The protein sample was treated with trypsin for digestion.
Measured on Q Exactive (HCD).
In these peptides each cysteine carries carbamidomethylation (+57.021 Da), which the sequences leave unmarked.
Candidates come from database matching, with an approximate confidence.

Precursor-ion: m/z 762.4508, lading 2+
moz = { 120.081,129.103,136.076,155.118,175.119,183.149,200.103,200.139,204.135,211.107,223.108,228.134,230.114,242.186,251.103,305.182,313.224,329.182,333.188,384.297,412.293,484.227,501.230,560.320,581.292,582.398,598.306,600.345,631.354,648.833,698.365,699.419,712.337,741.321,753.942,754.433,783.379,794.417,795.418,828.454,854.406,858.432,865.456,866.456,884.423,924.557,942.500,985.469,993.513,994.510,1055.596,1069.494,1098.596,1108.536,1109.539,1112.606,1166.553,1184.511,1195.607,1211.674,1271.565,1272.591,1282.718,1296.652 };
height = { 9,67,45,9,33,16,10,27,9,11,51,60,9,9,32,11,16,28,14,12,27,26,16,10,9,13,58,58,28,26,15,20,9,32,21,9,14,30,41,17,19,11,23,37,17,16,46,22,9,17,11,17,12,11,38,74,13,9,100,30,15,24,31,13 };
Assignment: KLAVGINEVPSGLAR
Chance of being right: 0.99
PTMs: none
Chemical formula: C67H118N20O20
Theoretical neutral mass: 1522.8831 Da
Mass error: +2.6 ppm
Order not fixed by the main ion series: K1-L2, P10-A14
Matched peaks:
175.12 → y1
228.13 → int. AVG
242.19 → b2
313.22 → b3
329.18 → int. SGLA
384.30 → a4
412.29 → b4
582.40 → b6
600.35 → y6
631.35 → b13-NH3^2
699.42 → y7
753.94 → parent-NH3^2
828.45 → y8
924.56 → b9
942.50 → y9
1055.60 → y10
1112.61 → y11
1211.67 → y12
1282.72 → y13